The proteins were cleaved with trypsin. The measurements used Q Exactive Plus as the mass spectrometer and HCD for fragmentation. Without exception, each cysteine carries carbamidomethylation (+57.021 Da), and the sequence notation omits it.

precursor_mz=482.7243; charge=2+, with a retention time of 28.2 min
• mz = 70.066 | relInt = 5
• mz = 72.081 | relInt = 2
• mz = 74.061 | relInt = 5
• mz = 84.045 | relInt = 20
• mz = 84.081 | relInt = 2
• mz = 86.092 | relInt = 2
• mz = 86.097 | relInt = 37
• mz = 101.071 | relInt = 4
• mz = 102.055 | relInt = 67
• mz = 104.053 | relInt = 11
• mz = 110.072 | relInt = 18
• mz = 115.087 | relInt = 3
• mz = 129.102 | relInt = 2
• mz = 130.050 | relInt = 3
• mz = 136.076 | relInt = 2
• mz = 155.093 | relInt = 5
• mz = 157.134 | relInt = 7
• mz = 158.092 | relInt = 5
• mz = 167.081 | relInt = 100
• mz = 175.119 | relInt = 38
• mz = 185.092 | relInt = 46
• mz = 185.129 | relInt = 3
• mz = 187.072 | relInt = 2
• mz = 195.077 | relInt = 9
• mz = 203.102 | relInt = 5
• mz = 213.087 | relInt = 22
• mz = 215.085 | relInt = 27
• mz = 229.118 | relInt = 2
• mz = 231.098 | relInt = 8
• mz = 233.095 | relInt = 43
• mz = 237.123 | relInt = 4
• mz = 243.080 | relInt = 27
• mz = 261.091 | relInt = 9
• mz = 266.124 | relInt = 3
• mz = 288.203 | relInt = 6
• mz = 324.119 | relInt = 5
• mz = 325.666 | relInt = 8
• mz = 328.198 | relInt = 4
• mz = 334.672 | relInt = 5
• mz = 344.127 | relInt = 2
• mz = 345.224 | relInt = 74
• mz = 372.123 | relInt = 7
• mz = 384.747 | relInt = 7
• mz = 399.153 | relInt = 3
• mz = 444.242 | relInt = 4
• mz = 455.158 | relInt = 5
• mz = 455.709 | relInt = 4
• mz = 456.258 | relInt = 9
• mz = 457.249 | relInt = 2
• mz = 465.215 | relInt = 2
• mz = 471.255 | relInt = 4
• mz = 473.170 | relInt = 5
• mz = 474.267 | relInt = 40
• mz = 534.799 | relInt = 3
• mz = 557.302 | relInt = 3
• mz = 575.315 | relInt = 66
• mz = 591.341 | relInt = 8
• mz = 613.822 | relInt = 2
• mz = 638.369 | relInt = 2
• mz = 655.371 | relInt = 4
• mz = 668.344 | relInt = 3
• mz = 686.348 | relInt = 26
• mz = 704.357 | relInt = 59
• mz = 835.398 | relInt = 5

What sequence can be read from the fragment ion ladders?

The precursor has m/z 482.7243 and charge 2+, which gives a neutral mass of 963.434 Da.

For the y series, read from the C-terminus and start from water plus a proton (19.018):
y1 175.119: +156.101 = R
y2 288.203: +113.084 = L/I
y3 345.224: +57.021 = G
y4 474.267: +129.043 = E
y5 575.315: +101.048 = T
y6 704.357: +129.042 = E
y7 835.398: +131.041 = M
MH+ - last y ion: 129.04 = E

EMETEGLR is the matched peptide, and its calculated mass is 963.433 Da. The ladders do not distinguish L from I.

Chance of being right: 99%
Annotation:
345.224 → y3+
102.055 → a1+
575.315 → y5+
704.357 → y6+
233.095 → a2+
474.267 → y4+
175.119 → y1+
86.097 → imm L/I
243.080 → b2-H2O+
686.348 → y6-H2O+
213.087 → int. ET-H2O
84.045 → imm E-H2O
104.053 → imm M
456.258 → y4-H2O+
261.091 → b2+
231.098 → int. ET
372.123 → b3-H2O+
288.203 → y2+
158.092 → y1-NH3+
203.102 → int. ET-CO
473.170 → b4-H2O+
835.398 → y7+
74.061 → imm T
328.198 → y3-NH3+
557.302 → y5-H2O+
187.072 → int. EG